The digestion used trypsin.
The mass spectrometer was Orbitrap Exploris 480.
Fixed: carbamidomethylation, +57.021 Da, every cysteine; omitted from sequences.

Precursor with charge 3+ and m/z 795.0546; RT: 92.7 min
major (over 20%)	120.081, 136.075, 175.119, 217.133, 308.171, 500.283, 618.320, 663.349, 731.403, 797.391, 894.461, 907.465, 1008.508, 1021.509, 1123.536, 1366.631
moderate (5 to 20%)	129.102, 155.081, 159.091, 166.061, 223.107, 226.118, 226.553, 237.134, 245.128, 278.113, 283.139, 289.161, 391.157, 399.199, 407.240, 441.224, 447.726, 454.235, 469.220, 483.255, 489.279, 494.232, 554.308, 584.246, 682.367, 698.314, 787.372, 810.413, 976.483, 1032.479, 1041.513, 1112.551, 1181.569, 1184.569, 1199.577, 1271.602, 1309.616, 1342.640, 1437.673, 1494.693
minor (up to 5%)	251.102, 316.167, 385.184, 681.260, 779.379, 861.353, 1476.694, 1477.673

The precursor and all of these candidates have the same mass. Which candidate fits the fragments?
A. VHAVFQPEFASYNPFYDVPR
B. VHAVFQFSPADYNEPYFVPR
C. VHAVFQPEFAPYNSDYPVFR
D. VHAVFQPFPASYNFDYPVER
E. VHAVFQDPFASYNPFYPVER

E, VHAVFQDPFASYNPFYPVER. How many b and y ions match? 6 for A, 12 for B, 6 for C, 8 for D and 23 for E.

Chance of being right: 0.99
Marked peaks:
mz,ion
175.119,y(1)
500.283,y(4)
663.349,y(5)
810.413,y(6)
907.465,y(7)
454.235,y(7)++
1021.509,y(8)
1184.569,y(9)
1271.602,y(10)
1342.640,y(11)
237.134,b(2)
308.171,b(3)
407.240,b(4)
554.308,b(5)
682.367,b(6)
797.391,b(7)
399.199,b(7)++
447.726,b(8)++
1041.513,b(9)
1112.551,b(10)
1199.577,b(11)
1476.694,b(13)
787.372,b(14)++
483.255,y(4)-NH3
779.379,b(7)-H2O
1181.569,b(11)-H2O
217.133,int(PF-CO)
223.107,int(SY-CO)
245.128,int(PF)
251.102,int(SY)
278.113,int(YN)
316.167,int(PFA)
391.157,int(FQD)
120.081,F immonium
136.075,Y immonium